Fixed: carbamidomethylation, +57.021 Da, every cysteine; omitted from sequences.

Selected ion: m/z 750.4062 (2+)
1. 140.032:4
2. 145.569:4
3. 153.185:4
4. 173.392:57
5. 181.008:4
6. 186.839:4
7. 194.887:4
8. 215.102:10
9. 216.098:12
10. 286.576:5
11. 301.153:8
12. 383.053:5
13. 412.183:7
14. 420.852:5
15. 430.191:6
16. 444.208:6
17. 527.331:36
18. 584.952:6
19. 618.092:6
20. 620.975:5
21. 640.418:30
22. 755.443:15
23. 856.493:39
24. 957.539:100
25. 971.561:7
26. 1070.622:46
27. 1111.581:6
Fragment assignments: 215.102 = b2; 216.098 = int. SQ; 412.183 = b4-H2O; 430.191 = b4; 444.208 = int. DSQL; 527.331 = y5; 640.418 = y6; 755.443 = y7; 856.493 = y8; 957.539 = y9; 1070.622 = y10
Best hit: VDSQLTTDIPLAAR (99%)
Modifications: none; Calculated monoisotopic mass: 1498.7991 Da; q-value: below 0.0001; Taxon: Ferrimicrobium acidiphilum; Observed mass: 1498.798 Da; Residues whose order the peaks leave open: V1-D2, S3-Q4, P10-R14

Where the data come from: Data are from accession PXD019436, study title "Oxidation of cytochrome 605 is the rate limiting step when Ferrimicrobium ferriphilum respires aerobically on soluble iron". This sample is of Ferrimicrobium acidiphilum DSM 19497 origin. Experimental condition: run type: fraction series; strain: DSM 19497; material: cells; fraction: basic reverse phase fraction 01. The protein sample was treated with trypsin for digestion. Mass spectrometer Orbitrap Fusion, fragmentation HCD.